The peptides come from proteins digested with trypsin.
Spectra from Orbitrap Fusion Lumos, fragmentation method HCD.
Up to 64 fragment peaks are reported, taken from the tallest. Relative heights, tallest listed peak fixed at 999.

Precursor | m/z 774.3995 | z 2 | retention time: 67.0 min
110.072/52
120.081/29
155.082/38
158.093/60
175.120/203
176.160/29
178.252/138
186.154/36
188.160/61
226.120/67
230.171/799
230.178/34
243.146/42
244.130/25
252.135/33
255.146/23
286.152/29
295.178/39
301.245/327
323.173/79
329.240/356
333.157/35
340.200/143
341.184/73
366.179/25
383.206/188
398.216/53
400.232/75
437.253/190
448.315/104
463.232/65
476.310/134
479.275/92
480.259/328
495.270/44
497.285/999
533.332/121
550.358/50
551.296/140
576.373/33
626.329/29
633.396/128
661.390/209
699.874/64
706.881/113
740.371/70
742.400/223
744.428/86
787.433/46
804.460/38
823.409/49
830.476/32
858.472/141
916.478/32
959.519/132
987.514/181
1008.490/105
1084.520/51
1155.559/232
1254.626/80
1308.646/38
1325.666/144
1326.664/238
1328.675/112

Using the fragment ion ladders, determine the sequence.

Precursor m/z 774.3995, charge 2+, neutral mass 1546.784 Da.

The y ions, taken from the C-terminus, build up from water plus a proton (19.018):
y1 175.120: +156.102 = R
y 400.232: +225.112 = a gap that fits P + Q (order open)
y 497.285: +97.053 = P
y 626.329: +129.044 = E
y 740.371: +114.042 = N
Subtracting the last y ion from MH+: 807.42 = a gap (residues unknown)

b ladder from the N-terminus, baseline proton = 1.007:
b1 329.240: +328.233 = V with the terminal +229.16
b2 476.310: +147.070 = F
b3 533.332: +57.022 = G
b4 661.390: +128.058 = Q

Between the cleavages of b 661.390 and y 740.371, by the precursor mass: 147.04 = M(+15.99)

Putting the steps together: [+229.1629]-VFGQM[+15.9949]NEP<225.112>R. This is not a full sequence.

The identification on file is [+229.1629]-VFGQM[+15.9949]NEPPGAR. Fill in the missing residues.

PGA weighs 225.111, for the gap of 225.112.
Calculated mass 1546.777 Da; observed 1546.784 Da.

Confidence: 0.99
Interpreted peaks: 120.081 = Imm-F | 155.082 = internal-PG | 158.093 = y1-NH3 | 175.120 = y1 | 226.120 = internal-PGA | 230.171 = tag ion | 252.135 = internal-PPG | 286.152 = y3-NH3 | 301.245 = a1 | 323.173 = internal-PPGA | 329.240 = b1 | 333.157 = internal-FGQ | 383.206 = y4-NH3 | 400.232 = y4 | 448.315 = a2 | 476.310 = b2 | 480.259 = y5-NH3 | 497.285 = y5 | 533.332 = b3 | 626.329 = y6 | 633.396 = a4 | 661.390 = b4 | 740.371 = y7 | 742.400 = p-CH4SO²⁺ | 744.428 = b5-CH4SO | 823.409 = y8-CH4SO | 858.472 = b6-CH4SO | 987.514 = b7-CH4SO | 1008.490 = y10-CH4SO | 1155.559 = y11-CH4SO